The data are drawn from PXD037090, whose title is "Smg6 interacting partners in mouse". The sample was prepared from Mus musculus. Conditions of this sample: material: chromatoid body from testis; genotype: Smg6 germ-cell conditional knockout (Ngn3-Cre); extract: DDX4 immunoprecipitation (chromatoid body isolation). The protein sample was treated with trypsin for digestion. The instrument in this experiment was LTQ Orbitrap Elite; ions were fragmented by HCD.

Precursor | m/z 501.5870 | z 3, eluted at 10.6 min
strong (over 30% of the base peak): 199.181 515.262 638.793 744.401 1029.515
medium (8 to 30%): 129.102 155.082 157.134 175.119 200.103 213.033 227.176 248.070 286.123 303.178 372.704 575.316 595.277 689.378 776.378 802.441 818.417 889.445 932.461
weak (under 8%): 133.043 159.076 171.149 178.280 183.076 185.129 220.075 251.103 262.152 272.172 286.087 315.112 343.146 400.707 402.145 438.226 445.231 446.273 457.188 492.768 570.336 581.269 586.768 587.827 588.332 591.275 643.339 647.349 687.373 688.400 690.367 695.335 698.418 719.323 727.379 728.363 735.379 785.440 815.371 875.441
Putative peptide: LISC[+57.0215]PGMPSKEQR
Conf.: 0.99
Elemental formula: C62H107N19O20S2 | Monoisotopic mass: 1501.7381 Da | Mass error: +0.7 ppm | Share of listed intensity explained: 68% | Source protein: ATP-dependent RNA helicase DDX4 (Ddx4, Q61496) | Protein's organism: Mus musculus
Fragment matches: 133.043 imm(C(cam)), 155.082 internal-PG, 175.119 y1, 199.181 a2, 220.075 internal-SC[+57.0215]-CO, 227.176 b2, 248.070 internal-SC[+57.0215], 286.123 internal-PGM, 303.178 y2, 315.112 internal-C[+57.0215]PG, 372.704 y6²⁺, 402.145 internal-SC[+57.0215]PG, 438.226 y7²⁺, 515.262 y9²⁺, 586.768 y10-NH3²⁺, 595.277 y10²⁺, 638.793 y11²⁺, 647.349 y5, 695.335 y12²⁺, 727.379 y6-NH3, 744.401 y6, 875.441 y7, 932.461 y8, 1029.515 y9